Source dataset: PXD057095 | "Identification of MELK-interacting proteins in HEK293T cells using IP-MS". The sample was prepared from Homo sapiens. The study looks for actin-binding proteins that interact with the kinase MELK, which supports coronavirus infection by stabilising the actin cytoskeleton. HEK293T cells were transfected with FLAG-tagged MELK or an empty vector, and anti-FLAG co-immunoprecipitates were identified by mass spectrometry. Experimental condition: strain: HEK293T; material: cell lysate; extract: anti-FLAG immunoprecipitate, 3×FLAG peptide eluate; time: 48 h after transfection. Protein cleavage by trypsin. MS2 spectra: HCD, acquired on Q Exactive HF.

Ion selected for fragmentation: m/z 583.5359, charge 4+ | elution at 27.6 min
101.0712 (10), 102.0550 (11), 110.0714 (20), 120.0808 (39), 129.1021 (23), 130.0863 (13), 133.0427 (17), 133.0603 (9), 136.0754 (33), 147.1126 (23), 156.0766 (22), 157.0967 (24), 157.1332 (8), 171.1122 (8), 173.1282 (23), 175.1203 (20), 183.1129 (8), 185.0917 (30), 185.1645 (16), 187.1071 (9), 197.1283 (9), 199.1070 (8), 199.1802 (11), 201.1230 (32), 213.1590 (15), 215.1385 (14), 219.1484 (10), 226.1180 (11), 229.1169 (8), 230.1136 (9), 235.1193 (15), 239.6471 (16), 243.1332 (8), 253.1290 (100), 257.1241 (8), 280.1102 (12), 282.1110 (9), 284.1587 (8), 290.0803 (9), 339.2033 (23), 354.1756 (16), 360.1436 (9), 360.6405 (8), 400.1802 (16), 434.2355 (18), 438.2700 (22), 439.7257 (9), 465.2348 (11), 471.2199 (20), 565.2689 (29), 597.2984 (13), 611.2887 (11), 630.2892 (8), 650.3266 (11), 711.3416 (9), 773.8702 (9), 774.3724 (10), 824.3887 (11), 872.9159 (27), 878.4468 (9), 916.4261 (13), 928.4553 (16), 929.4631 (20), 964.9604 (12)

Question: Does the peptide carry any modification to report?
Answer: No modification to report.

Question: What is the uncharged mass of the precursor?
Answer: M = (m/z − 1.00728) × 4 = 2330.114 Da.

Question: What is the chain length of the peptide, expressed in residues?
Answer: The peptide has 21 residues.

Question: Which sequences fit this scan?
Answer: LSTTPSPTSSLHEDGVEDFRR (firm)

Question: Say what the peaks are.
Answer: 102.06 = immonium E, 110.07 = immonium H, 120.08 = immonium F, 173.13 = a2, 175.12 = y1, 183.11 = b2-H2O, 201.12 = b2, 239.65 = y3^2+, 284.16 = b3-H2O, 439.73 = y7^2+, 611.29 = y16^3+, 630.29 = y10^2+, 773.87 = y13^2+, 774.37 = y13^2+ M+1, 824.39 = y14^2+, 872.92 = y15^2+, 878.45 = y7, 916.43 = y16^2+, 964.96 = y17^2+

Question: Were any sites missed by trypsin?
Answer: 1 skipped, after R20.